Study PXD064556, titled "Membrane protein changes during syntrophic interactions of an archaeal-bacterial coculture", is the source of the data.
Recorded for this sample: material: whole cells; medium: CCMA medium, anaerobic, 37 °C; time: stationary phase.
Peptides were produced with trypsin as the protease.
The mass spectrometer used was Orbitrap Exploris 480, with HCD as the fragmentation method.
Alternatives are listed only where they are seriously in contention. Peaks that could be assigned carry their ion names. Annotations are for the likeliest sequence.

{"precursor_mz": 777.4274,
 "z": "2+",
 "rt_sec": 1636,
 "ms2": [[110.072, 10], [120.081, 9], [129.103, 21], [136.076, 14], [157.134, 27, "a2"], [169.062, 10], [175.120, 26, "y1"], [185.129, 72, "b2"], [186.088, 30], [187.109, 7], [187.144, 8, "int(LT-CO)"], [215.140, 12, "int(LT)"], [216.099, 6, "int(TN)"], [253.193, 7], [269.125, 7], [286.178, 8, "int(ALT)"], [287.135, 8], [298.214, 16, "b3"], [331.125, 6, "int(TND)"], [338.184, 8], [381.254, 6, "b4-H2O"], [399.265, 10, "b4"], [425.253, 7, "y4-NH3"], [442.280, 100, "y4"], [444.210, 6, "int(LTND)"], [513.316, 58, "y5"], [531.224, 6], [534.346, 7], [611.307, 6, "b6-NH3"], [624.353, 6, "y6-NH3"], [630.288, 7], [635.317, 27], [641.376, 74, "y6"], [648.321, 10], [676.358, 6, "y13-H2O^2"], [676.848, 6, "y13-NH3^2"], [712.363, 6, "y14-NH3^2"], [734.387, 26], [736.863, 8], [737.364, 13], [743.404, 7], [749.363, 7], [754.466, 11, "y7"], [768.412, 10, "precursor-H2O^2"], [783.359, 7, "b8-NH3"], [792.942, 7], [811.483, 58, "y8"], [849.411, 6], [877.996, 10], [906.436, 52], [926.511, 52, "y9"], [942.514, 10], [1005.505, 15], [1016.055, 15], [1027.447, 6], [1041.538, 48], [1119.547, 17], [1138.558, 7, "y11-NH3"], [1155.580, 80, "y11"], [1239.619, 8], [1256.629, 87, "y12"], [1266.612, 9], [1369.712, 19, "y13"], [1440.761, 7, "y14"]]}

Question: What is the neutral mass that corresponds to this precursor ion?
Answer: 1552.840 Da, obtained as 2 × (m/z − 1.00728).

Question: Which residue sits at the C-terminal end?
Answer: That is arginine (R).

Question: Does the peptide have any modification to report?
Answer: No, nothing to report.

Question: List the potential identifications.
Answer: IALTNDDGIQAPGLR (99%)
Looks chimeric with: GQTFNVGDVPAEYR (2+, m/z 776.88): 186.088: b2, 287.135: b3, 338.184: y2, 635.317: y5, 734.387: y6, 849.411: y7, 906.436: y8, 1005.505: y9, 1119.547: y10, 1266.612: y11